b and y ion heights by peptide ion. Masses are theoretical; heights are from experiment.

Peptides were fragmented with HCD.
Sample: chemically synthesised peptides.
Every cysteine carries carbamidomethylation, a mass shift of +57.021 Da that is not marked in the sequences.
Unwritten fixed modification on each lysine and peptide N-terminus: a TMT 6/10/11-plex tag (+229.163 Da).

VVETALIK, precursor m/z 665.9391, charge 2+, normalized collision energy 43
329.239 999 b1
376.276 749 y1
428.307 340 b2
489.360 310 y2
557.350 290 b3
602.444 170 y3
658.397 230 b4
673.481 120 y4
729.434 340 b5
774.529 110 y5
842.518 210 b6
903.571 80 y6
955.603 60 b7
1002.640 100 y7

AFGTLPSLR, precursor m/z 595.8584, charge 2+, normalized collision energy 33
175.119 929 y1
288.203 70 y2
301.207 619 b1
448.276 240 b2
472.288 250 y4
505.297 110 b3
585.372 90 y5
606.345 529 b4
686.420 50 y6
719.429 999 b5
743.441 290 y7
890.509 480 y8
903.514 260 b7
1016.598 180 b8

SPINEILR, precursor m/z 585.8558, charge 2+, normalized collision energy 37
175.119 519 y1
288.203 70 y2
317.202 390 b1
401.287 190 y3
414.255 20 b2
427.758 10 y7++
527.339 220 b3
530.330 30 y4
641.382 350 b4
644.373 100 y5
757.457 70 y6
770.425 999 b5
854.509 819 y7
883.509 370 b6
996.593 190 b7

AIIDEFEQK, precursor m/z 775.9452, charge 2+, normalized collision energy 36
301.207 959 b1
376.276 529 y1
414.291 919 b2
504.334 450 y2
527.375 390 b3
633.377 290 y3
642.402 999 b4
771.445 500 b5
780.445 340 y4
909.488 589 y5
918.513 220 b6
1024.515 549 y6
1047.556 390 b7
1137.599 589 y7
1175.615 210 b8
1250.683 330 y8

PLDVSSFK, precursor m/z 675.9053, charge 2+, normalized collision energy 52
327.223 90 b1
376.276 360 y1
440.307 220 b2
523.344 120 y2
555.334 999 b3
610.376 70 y3
654.402 90 b4
697.408 90 y4
741.434 50 b5
796.477 40 y5
828.466 10 b6
911.504 20 y6

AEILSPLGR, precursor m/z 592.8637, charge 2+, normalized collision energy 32
175.119 569 y1
232.140 70 y2
301.207 350 b1
345.224 20 y3
430.250 589 b2
442.277 200 y4
529.309 240 y5
543.334 480 b3
642.393 300 y6
656.418 569 b4
743.450 999 b5
755.477 400 y7
840.503 30 b6
884.520 370 y8
953.587 240 b7
1010.608 240 b8